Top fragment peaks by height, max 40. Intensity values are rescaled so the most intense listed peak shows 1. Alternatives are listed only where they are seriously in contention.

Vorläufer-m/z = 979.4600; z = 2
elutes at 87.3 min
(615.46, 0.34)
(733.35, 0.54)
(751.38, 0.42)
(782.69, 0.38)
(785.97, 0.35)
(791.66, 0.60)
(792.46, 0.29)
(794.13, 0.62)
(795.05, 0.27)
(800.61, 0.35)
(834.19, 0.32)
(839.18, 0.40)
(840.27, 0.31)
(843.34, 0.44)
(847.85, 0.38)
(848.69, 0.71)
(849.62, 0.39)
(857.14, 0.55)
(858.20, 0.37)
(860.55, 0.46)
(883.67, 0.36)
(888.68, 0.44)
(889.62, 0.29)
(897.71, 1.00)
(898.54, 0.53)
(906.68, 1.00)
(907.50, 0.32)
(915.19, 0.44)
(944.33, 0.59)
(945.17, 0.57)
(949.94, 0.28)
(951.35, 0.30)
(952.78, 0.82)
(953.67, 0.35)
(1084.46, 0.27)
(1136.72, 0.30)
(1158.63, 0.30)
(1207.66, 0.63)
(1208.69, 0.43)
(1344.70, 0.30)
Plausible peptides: {"EIELEDAFENMGAQLVK plus a sodium ion in place of a proton (+21.982 Da), site not determined": 0.40}
Neutral mass: 1956.905 Da
Labelled peaks: y6 at 615.46 | y8 +NM at 860.55 | y10 +FE at 1136.72 | y11 +A at 1207.66 | y14(2+) +LE[+21.9819]D at 794.13 | y16(2+) +IE at 915.19 | b6 at 751.38 | b6-H2O at 733.35 | b8-H2O at 951.35 | y11 iso1 at 1208.69

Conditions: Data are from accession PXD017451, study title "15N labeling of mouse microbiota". Experimental condition: organism: Mus musculus gut microbiota; material: stool; treatment: 15N-labelled diet; mixture: labelled sample plus unlabelled day 0 reference. Digestion protease: trypsin. Mass spectrometer: LTQ Orbitrap Elite. Fragmentation method: CID. Fragments were measured at unit resolution, so match them within 0.5 m/z.